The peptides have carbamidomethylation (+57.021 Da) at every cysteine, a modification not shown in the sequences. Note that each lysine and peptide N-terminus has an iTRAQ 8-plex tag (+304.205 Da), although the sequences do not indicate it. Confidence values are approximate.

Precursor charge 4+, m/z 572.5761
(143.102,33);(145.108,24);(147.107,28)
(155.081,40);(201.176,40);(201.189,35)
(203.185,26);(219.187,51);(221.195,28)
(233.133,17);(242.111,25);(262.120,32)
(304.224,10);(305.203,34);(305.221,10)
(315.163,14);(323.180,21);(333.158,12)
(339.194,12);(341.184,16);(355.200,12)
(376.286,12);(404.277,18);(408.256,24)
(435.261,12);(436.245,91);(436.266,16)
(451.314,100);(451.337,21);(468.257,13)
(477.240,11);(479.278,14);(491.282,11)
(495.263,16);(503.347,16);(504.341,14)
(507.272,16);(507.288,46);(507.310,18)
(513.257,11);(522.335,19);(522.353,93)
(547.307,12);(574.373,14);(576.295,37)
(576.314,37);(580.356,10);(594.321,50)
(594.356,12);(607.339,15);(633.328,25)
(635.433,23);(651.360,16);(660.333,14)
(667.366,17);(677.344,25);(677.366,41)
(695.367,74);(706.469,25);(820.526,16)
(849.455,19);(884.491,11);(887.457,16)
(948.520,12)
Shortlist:
#1 MASTPGVSATLFNALAK, firm
Modified residues: only the fixed ones; Elemental formula: C88[13C]14H171N25[15N]2O29S; Intensity explained: 42%; Backbone bonds with an ion: 11 of 16; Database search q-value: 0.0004; Order not shown by the fragments: P5-G6, S8-F12
Fragment assignments:
ion	m/z
y1	451.314
y2	522.353
b1	436.245
b4	695.367
b3	594.321
b2	507.288
b4-H2O	677.366
b3-H2O	576.314
y4	706.469
a1	408.256
y3	635.433
b6	849.455
y5	820.526
y2-H2O	504.341
int(GVSA)	315.163
b7	948.520

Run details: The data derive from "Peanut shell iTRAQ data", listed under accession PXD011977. The sample analysed here came from Arachis hypogaea. Experimental condition: run type: fraction series; material: shell; extract: high-pH reversed-phase peptide fraction; itraq channels: mixed treatment conditions. The sample was digested using trypsin. What were the spectra measured on? TripleTOF 5600.